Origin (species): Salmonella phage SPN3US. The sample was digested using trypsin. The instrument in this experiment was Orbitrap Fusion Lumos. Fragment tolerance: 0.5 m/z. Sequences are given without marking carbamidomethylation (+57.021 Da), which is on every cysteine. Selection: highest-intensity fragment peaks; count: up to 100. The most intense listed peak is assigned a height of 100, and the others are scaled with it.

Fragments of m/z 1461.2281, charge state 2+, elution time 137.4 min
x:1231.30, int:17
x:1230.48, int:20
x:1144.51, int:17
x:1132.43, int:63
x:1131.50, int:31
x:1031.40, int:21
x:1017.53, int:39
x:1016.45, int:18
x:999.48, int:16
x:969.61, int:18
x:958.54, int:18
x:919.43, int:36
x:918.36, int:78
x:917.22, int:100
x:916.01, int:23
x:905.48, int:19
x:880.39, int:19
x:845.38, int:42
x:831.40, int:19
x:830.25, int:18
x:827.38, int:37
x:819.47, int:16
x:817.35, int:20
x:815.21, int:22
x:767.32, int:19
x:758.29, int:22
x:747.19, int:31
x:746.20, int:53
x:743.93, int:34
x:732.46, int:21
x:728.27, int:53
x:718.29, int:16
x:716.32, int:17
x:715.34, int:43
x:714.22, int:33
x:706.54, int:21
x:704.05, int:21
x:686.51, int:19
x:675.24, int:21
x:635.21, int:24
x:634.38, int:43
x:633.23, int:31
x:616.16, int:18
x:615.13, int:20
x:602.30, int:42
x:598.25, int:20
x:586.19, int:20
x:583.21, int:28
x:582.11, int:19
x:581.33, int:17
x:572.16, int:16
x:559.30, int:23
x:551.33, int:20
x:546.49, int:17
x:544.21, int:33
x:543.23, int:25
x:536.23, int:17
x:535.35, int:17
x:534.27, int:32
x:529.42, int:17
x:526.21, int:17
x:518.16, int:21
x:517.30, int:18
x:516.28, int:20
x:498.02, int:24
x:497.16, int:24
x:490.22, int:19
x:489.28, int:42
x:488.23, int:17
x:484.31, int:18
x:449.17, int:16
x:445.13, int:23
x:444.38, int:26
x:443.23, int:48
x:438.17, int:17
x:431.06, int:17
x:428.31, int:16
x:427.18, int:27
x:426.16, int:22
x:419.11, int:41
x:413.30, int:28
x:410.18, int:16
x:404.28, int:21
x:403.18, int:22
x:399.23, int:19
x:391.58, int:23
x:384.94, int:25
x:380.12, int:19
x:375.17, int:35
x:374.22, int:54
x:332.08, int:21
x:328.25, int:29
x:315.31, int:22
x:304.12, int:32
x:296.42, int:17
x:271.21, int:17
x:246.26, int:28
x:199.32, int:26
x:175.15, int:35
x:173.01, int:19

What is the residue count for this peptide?
Number of residues: 27.

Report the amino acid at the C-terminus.
R (arginine).

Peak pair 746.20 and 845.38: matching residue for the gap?
Peak-to-peak difference 99.18; matches valine (V), residue mass 99.07.

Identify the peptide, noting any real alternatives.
{"VLDDTMAVADILTSM[+15.9949]VVDVSDLLDQAR": "near certain, 99%"}

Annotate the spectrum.
374.22 → y3
728.27 → b7-H2O
746.20 → b7
443.23 → b4
715.34 → y6
602.30 → y5
489.28 → y4
845.38 → b8
827.38 → b8-H2O
175.15 → y1
544.21 → b5
1131.50 → y10
747.19 → b7 M+1
328.25 → b3
246.26 → y2
1031.40 → b10
675.24 → b6
817.35 → a8
1230.48 → y11
516.28 → a5
490.22 → y4 M+1
1016.45 → y9
1144.51 → b11
526.21 → b5-H2O
1231.30 → y11 M+1
716.32 → y6 M+1
718.29 → a7
999.48 → y9-NH3

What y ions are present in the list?
y1, y2, y3, y4, y5, y6, y9, y10 and y11.

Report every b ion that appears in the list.
b3, b4, b5, b6, b7, b8, b10 and b11.

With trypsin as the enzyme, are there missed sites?
Zero missed sites.

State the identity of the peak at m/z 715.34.
Identity of m/z 715.34: y6 - the last 6 residues (LLDQAR), charge 1+.